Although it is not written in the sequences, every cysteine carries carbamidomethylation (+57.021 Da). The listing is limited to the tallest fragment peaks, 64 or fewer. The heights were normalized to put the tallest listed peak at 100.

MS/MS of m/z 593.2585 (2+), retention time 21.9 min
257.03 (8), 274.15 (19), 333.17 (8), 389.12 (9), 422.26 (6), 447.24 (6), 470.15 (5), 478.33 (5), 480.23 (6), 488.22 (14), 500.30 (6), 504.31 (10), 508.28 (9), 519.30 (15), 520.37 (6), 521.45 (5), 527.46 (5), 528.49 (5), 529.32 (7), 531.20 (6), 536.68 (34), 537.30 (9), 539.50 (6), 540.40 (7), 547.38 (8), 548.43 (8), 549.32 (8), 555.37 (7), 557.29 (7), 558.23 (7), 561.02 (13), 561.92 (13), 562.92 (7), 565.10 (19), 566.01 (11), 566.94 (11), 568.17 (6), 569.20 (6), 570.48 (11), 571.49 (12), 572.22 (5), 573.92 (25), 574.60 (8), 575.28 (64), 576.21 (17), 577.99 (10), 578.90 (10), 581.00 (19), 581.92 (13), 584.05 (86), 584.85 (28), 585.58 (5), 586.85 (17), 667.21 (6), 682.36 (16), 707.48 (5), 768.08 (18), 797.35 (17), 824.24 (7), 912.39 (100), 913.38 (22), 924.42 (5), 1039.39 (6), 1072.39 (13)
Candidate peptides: {"LCDDYSVADK": 0.99}
Molecular formula: C49H76N12O20S | Calculated monoisotopic mass: 1184.5020 Da | Mass error: +0.4 ppm | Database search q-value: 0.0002 | Termini: one end was not made by the enzyme | Order not fixed by the main ion series: S6-V7
Interpreted peaks: 333.17 y3+, 519.30 y5+, 682.36 y6+, 797.35 y7+, 912.39 y8+, 1072.39 y9+, 536.68 y9++, 274.15 b2+, 389.12 b3+, 504.31 b4+, 667.21 b5+, 924.42 b8+, 1039.39 b9+, 584.05 p-H2O++, 520.37 y5+ iso1, 913.38 y8+ iso1

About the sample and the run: Mass spectrometer Orbitrap Fusion ETD, fragmentation CID. MS2 resolution: low (0.5 m/z tolerance). The peptides are synthetic standards.